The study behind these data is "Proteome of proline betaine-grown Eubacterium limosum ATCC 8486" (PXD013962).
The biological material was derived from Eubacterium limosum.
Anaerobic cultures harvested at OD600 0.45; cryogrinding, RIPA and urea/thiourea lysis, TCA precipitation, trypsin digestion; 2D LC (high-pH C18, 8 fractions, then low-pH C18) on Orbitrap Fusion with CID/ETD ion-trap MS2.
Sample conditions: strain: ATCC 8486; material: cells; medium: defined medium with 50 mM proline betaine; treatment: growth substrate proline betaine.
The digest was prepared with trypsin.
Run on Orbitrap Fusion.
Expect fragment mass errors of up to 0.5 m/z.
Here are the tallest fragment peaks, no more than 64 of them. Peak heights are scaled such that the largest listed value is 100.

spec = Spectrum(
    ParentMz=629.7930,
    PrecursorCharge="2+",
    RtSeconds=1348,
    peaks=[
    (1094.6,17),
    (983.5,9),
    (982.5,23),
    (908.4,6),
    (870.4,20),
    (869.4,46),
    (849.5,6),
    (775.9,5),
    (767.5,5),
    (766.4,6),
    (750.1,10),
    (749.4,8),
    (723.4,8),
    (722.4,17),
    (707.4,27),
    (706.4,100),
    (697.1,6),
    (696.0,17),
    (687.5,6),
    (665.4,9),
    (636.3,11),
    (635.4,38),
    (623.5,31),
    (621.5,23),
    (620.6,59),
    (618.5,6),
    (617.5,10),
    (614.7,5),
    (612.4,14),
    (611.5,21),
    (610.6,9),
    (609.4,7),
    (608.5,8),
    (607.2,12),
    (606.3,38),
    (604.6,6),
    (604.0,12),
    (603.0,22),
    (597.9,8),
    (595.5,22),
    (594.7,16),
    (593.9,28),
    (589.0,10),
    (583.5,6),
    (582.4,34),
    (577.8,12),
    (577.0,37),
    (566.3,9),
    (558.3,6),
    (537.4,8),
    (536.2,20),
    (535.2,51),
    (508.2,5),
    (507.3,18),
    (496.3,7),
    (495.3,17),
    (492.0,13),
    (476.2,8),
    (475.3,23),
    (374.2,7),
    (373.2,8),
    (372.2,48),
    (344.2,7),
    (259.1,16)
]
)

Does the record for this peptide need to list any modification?
Yes, it has oxidation on M2 and carbamidomethylation on C6.

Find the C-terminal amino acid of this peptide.
Lysine, K.

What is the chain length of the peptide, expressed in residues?
Residues: 10.

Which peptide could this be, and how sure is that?
EM[Oxidation]LYAC[Carbamidomethyl]TNIK
Match probability: 99%

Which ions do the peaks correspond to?
- 259.1: b(2)-H2O+
- 372.2: b(3)-H2O+
- 373.2: b(3)-H2O+ iso1
- 374.2: y(3)+
- 475.3: y(4)+
- 476.2: y(4)+ iso1
- 492.0: y(8)++
- 535.2: b(4)-H2O+
- 536.2: b(4)-H2O+ iso1
- 606.3: b(5)-H2O+
- 607.2: b(5)-H2O+ iso1
- 620.6: p-H2O++
- 635.4: y(5)+
- 636.3: y(5)+ iso1
- 706.4: y(6)+
- 707.4: y(6)+ iso1
- 766.4: b(6)-H2O+
- 869.4: y(7)+
- 870.4: y(7)+ iso1
- 982.5: y(8)+
- 983.5: y(8)+ iso1
- 1094.6: b(9)-H2O+

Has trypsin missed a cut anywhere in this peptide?
The peptide contains none.

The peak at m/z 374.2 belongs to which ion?
The peak at m/z 374.2 is the ion y(3)+, which here means the last 3 residues (NIK), charge 1+.

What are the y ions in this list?
y3, y4, y5, y6, y7 and y8.

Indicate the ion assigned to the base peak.
m/z: 706.4 | Ion: y(6)+ | Description: the last 6 residues (ACTNIK), charge 1+